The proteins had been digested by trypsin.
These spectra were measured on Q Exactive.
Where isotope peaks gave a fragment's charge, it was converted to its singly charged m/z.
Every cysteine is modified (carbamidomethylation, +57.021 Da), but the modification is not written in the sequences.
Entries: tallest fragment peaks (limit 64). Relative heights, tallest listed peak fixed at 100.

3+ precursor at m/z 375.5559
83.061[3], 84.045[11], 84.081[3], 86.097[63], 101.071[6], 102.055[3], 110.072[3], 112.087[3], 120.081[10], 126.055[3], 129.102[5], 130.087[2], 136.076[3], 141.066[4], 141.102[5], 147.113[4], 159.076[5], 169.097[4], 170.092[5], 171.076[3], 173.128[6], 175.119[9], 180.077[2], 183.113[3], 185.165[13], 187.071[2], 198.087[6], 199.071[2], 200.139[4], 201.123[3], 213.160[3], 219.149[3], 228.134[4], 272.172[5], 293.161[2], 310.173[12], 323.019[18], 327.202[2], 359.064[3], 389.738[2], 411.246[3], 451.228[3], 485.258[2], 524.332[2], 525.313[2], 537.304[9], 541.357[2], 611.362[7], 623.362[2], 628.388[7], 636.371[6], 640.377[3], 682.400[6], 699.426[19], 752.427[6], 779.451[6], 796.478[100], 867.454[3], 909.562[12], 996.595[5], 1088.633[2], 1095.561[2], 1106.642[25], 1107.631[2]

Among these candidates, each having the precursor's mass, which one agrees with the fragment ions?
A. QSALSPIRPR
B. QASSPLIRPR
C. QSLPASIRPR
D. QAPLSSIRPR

Select C (QSLPASIRPR). The counts of b and y ions that match are 5 for A, 4 for B, 8 for C and 5 for D.

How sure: 0.99
Labelled peaks: 84.045 is imm Q-NH3; 86.097 is imm L/I; 101.071 is a1+; 112.087 is imm R-NH3; 141.066 is internal AS-H2O; 141.102 is internal PA-CO; 159.076 is internal AS; 169.097 is internal PA; 173.128 is internal SL-CO; 175.119 is y1+; 183.113 is internal SL-H2O; 198.087 is b2-H2O+; 199.071 is b2-NH3+; 201.123 is internal SL; 272.172 is y2+; 389.738 is y7-H2O++; 411.246 is y3-NH3+; 524.332 is y4-NH3+; 525.313 is internal PASIR; 541.357 is y4+; 611.362 is y5-NH3+; 628.388 is y5+; 682.400 is y6-NH3+; 699.426 is y6+; 779.451 is y7-NH3+; 796.478 is y7+; 909.562 is y8+; 996.595 is y9+